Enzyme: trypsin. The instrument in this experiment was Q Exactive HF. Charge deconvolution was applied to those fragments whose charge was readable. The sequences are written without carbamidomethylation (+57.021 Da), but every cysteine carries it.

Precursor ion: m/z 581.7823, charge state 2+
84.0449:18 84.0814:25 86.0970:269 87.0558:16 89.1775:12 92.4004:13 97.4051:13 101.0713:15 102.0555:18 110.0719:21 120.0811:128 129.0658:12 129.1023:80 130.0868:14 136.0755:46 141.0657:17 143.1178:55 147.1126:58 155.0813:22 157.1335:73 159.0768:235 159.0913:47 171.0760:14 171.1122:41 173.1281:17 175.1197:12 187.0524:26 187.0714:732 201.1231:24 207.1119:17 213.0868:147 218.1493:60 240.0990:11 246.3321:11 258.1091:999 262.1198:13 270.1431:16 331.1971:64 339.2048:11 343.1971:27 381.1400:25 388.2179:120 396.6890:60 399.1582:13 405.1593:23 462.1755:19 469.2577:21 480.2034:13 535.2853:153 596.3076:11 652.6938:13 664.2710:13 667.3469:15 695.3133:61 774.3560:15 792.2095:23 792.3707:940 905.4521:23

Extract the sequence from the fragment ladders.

The precursor has m/z 581.7823 and charge 2+, which gives a neutral mass of 1161.550 Da.

With water plus a proton (19.018) as the starting point, the y ladder from the C-terminus reads:
y1 147.1126: +128.0948 = K
y3 331.1971: +184.0845 = a mass that would fit P + S
y4 388.2179: +57.0208 = G
y5 535.2853: +147.0674 = F
y6 695.3133: +160.0280 = C(+57.02)
y7 792.3707: +97.0574 = P
y8 905.4521: +113.0814 = L/I
Subtracting the last y ion from MH+: 257.11 = a mass that would fit A + W, or E + Q

b fragments, read from the N-terminus, starting with one proton (1.007):
b(n) 187.0714: +186.0641 = a mass that would fit W, or A + D, or E + G
b(n) 258.1091: +71.0377 = A

These singly charged ions give only part of the sequence: [gap 186.0641]ALPCFG[gap 184.0845]K. Any L could be I.

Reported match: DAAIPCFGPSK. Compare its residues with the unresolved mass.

DA weighs 186.064, for the gap of 186.0641.
PS weighs 184.085, for the gap of 184.0845.
The peptide's calculated mass is 1161.549 Da.

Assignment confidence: 0.99
Explained peaks: 84.08 imm. K-NH3 | 86.10 imm. L/I | 120.08 imm. F | 129.10 y1-H2O | 130.09 y1-NH3 | 147.11 y1 | 155.08 int GP | 159.08 a2 | 187.07 b2 | 240.10 b3-H2O | 258.11 b3 | 331.20 y3 | 388.22 y4 | 396.69 y7^2 | 405.16 int PCF | 535.29 y5 | 695.31 y6 | 774.36 y7-H2O | 792.37 y7 | 905.45 y8